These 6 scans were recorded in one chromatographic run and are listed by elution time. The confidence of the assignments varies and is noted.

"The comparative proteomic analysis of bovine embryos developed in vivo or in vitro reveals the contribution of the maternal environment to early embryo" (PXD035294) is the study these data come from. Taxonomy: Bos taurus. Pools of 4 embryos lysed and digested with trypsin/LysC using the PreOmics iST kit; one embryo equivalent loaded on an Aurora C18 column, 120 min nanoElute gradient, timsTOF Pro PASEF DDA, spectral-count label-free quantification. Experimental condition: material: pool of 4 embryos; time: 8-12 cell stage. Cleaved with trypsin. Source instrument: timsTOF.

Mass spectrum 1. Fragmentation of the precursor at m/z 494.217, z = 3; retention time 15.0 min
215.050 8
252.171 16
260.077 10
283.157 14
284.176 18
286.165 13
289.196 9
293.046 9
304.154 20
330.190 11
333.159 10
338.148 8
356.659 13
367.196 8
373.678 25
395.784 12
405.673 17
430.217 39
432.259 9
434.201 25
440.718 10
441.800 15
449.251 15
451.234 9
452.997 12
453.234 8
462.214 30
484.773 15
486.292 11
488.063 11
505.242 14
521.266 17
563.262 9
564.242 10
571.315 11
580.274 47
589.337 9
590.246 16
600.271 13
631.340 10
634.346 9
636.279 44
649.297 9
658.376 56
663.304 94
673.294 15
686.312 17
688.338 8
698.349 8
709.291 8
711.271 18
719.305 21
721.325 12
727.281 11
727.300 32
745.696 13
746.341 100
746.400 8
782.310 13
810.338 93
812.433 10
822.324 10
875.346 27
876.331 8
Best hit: unassigned

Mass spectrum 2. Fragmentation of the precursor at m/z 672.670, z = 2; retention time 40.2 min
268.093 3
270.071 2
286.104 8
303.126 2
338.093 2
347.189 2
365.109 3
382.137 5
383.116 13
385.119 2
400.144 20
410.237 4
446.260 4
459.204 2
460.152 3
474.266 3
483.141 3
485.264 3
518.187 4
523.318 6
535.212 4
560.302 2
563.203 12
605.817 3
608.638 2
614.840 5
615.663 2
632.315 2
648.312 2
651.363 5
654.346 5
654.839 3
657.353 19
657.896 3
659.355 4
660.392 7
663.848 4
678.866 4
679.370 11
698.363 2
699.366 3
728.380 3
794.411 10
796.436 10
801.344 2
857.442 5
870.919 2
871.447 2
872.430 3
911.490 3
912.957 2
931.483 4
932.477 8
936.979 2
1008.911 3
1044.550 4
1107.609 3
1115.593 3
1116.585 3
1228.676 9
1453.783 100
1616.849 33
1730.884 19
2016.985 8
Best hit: none found

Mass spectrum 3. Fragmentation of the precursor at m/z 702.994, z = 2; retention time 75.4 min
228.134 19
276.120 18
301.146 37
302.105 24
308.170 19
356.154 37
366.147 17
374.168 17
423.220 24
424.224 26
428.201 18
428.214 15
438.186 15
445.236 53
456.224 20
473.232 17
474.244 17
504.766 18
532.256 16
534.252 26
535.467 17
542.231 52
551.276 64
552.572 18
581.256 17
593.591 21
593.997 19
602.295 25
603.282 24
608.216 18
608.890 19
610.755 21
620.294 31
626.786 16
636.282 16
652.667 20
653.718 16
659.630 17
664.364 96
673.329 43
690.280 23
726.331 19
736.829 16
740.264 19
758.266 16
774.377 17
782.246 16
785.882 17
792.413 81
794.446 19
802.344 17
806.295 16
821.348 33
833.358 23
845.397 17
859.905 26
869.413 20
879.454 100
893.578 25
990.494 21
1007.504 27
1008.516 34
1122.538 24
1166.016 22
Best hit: unknown

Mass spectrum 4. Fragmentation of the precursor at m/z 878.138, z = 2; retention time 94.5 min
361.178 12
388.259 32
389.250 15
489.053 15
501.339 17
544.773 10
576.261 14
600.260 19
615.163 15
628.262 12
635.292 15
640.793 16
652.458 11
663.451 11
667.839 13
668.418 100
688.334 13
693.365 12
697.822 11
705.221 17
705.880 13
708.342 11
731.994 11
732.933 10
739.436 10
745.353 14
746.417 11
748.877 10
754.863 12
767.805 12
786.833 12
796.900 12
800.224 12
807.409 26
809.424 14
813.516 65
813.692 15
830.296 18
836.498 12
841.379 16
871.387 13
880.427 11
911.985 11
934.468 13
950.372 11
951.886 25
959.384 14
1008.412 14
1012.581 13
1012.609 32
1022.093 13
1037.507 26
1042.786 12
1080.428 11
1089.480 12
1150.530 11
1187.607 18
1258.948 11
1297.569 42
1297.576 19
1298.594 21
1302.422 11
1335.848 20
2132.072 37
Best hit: no reliable match

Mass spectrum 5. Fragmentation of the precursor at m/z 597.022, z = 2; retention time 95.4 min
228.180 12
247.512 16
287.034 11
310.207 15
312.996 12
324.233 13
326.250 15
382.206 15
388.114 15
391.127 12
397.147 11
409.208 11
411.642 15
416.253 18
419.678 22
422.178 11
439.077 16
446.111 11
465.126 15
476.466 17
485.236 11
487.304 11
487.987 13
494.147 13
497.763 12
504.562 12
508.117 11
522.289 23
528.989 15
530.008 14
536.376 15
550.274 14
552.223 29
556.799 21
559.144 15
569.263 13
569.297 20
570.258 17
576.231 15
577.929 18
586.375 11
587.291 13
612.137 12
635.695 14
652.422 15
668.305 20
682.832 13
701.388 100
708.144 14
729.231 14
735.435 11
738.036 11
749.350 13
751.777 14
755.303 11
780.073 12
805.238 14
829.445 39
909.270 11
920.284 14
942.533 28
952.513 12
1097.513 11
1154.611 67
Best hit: no reliable match

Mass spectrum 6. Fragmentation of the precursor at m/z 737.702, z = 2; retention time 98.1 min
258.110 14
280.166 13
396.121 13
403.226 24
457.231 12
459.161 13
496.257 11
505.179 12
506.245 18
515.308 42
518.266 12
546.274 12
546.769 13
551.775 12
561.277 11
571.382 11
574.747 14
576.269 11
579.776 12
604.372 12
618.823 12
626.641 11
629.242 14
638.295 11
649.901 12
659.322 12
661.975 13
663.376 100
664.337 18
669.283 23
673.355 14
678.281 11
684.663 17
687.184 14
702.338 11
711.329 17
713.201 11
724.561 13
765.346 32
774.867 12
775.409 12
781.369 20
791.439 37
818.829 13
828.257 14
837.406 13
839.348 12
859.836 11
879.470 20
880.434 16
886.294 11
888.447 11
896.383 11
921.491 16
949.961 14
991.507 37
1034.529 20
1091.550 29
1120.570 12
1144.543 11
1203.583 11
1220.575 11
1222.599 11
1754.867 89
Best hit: no reliable match